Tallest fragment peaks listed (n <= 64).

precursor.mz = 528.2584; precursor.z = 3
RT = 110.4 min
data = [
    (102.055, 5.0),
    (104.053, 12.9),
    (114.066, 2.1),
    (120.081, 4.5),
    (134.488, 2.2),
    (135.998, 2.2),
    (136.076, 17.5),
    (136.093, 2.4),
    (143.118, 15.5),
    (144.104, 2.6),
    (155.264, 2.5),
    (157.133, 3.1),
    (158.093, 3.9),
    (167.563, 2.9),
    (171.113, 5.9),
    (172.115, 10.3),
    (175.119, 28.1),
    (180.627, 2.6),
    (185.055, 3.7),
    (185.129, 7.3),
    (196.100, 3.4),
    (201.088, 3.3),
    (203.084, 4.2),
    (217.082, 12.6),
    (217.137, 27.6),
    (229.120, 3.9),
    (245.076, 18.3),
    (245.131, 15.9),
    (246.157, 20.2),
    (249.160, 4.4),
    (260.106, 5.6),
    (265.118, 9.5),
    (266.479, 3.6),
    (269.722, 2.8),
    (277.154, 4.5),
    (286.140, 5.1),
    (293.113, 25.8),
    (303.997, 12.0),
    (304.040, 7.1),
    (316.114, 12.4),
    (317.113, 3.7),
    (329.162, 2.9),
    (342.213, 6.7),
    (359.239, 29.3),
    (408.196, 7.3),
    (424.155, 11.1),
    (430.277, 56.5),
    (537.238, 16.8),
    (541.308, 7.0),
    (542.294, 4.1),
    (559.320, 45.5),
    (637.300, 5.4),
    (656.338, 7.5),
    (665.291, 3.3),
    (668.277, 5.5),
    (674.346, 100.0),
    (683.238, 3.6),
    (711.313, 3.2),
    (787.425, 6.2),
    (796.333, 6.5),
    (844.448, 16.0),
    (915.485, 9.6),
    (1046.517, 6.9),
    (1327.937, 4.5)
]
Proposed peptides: {"MIYEMAGIDEALAR": "near certain, 99%"}
PTMs: none; Elemental formula: C68H111N17O22S2; Calculated monoisotopic mass: 1581.7531 Da; Precursor mass error: +0.2 ppm; Bond coverage: 12 of 13; Protein match: Large ribosomal subunit protein uL16 (rplP, A0AAI8MLR2); Location: 102-115; Species: Helicobacter cinaedi; Observed mass: 1581.753 Da; Residues the ladder does not order: M1-I2
Peak annotations:
102.06	imm(E)
104.05	imm(M)
136.08	imm(Y)
143.12	GI-CO internal
157.13	AL-CO internal
158.09	y1-NH3
171.11	GI internal
175.12	y1
185.13	AL internal
201.09	EA internal
203.08	MA internal
217.08	DE-CO internal
217.14	a2
229.12	ID internal
245.08	DE internal
245.13	b2
246.16	y2
249.16	IY-CO internal
260.11	MAG internal
265.12	YE-CO internal
277.15	IY internal
286.14	GID internal
293.11	YE internal
316.11	DEA internal
329.16	y6-NH3++
342.21	y3-NH3
359.24	y3
408.20	b3
424.16	YEM internal
430.28	y4
537.24	b4
541.31	y5-H2O
542.29	y5-NH3
559.32	y5
656.34	y6-H2O
668.28	b5
674.35	y6
787.43	y7
796.33	b7
844.45	y8
915.49	y9
1046.52	y10

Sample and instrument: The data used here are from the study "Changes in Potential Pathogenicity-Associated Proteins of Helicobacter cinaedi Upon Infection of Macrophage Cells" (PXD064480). The sample originates from Helicobacter cinaedi CCUG 18818 = ATCC BAA-847. Digestion was done with trypsin. Instrument of acquisition: Q Exactive HF.